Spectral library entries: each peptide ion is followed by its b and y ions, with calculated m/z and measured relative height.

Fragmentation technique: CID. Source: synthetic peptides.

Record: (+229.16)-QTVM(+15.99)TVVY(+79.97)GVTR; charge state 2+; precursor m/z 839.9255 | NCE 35
276.167 5 y2
358.229 31 b1
375.235 8 y3
432.257 14 y4
459.276 31 b2
487.739 4 y8^2+
558.345 57 b3
561.257 4 y9^2+
610.791 2 y10^2+
661.315 18 y11^2+
675.286 26 y5
705.380 100 b4
774.355 40 y6
806.428 35 b5
873.423 34 y7
905.496 29 b6
974.471 53 y8
1004.565 22 b7
1121.506 28 y9
1220.574 13 y10
1247.594 16 b8
1304.616 33 b9
1321.622 37 y11
1403.684 15 b10
1504.732 17 b11

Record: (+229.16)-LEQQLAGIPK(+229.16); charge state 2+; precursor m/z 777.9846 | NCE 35
343.254 5 b1
376.276 7 y1
472.297 16 b2
473.328 100 y2
586.413 4 y3
600.355 7 b3
643.434 18 y4
714.471 17 y5
728.414 16 b4
827.555 8 y6
841.498 17 b5
912.535 20 b6
955.614 4 y7
969.557 24 b7
1082.641 63 b8
1083.672 29 y8
1212.715 5 y9

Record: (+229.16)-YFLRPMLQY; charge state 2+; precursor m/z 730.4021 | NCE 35
310.140 2 y2
393.234 14 b1
405.247 4 b4^2+
423.224 2 y3
453.774 2 b5^2+
519.294 6 b6^2+
540.302 14 b2
554.264 1 y4
575.836 18 b7^2+
639.865 100 b8^2+
651.317 13 y5
653.386 13 b3
807.418 7 y6
809.487 17 b4
920.502 12 y7
1037.580 4 b6
1067.571 30 y8
1150.664 9 b7
1278.723 2 b8